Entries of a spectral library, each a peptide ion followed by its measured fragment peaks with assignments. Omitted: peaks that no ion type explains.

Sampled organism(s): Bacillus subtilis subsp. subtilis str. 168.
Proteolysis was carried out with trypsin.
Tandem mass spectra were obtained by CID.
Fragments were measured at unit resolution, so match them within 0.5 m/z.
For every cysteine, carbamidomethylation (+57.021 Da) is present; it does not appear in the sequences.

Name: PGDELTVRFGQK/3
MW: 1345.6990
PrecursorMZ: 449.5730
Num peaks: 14
147.1 2 y1
240.1 30 y4^2+
270.1 3 b3
399.1 6 b4
434.9 5 b8^2+
474.9 11 y8^2+
479.3 3 y4
512.2 3 b5
536.9 3 b10^2+
539.5 20 y9^2+
597.0 35 y10^2+
601.0 17 b11^2+
616.6 9 y11-18^2+
625.5 100 y11^2+
Est. probability: 0.99